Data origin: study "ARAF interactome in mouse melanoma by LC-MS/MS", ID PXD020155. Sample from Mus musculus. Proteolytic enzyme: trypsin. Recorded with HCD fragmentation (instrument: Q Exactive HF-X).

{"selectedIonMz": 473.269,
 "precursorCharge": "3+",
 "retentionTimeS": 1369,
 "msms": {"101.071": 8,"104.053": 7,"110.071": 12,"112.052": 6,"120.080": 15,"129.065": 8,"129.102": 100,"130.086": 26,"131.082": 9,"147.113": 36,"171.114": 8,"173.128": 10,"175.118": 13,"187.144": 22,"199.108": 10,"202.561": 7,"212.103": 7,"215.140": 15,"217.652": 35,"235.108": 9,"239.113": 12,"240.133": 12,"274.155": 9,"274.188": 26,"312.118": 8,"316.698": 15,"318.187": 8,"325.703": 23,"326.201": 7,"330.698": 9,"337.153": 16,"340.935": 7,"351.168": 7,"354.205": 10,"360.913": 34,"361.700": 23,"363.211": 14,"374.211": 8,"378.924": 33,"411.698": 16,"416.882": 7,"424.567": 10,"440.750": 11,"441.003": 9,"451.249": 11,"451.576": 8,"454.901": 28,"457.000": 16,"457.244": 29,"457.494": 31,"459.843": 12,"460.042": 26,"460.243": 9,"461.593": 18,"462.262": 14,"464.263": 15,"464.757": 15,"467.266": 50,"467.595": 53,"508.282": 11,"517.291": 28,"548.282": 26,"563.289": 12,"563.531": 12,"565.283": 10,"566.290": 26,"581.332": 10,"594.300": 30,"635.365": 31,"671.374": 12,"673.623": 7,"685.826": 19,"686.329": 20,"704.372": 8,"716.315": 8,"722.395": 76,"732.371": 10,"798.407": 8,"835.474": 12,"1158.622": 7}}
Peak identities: 147.113 y(1) +K | 635.365 y(5) | 318.187 y(5)++ | 722.395 y(6) +S | 361.700 y(6)++ | 835.474 y(7) +L | 517.291 y(9)++ +PT | 581.332 y(10)++ +K | 129.102 y(1)-H2O | 130.086 y(1)-NH3 | 704.372 y(6)-H2O | 508.282 y(9)-H2O++ | 239.113 b(2)-H2O | 464.263 b(4)-H2O | 566.290 b(5)-NH3 | 101.071 a(1) | 467.266 precursor-H2O+++ | 467.595 precursor-NH3+++ | 120.080 Imm-F
Interpretation: QQKPTLSGQRFK [0.99]
Modified residues: none | Formula: C62H104N20O18 | Monoisotopic mass: 1416.7837 Da | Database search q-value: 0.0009 | From protein: eIF5-mimic protein 2 (Bzw1, Q9CQC6) | Protein's organism: Mus musculus